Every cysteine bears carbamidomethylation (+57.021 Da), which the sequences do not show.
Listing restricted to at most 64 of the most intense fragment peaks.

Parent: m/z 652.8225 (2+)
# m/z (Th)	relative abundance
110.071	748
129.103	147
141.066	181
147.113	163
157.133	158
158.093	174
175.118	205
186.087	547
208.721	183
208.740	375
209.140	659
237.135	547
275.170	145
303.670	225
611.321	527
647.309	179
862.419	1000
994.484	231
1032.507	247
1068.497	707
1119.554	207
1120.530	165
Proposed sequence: ANSGLSEEEIQK (90%)
Mods: none; Monoisotopic mass: 1303.6256 Da; Error: +3.7 ppm; Cleavages seen: 5 of 11; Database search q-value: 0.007; Source protein: Chaperone protein DnaK (dnaK, A0AB74D251); Protein positions: 504-515; Measured neutral mass: 1303.630 Da; Stretches of unproven order: A1-N2, G4-L5, S6-I10
Explained peaks:
129.103 y1-H2O
147.113 y1
158.093 a2
186.087 b2
275.170 y2
862.419 y7
1032.507 y9
1119.554 y10

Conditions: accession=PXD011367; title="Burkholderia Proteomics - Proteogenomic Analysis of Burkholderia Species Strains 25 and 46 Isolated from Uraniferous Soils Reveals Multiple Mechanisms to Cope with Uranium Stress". Sample source (organism): Burkholderia sp. H5.7(2011). Conditions of this sample: strain: SRS-46; genome: SAMN08567954; material: cells; treatment: untreated (no uranium); dose: 0 µM uranium; time: 1 day; medium: 4 M medium with 0.04% yeast extract. The peptides come from proteins digested with trypsin. MS used: Q Exactive.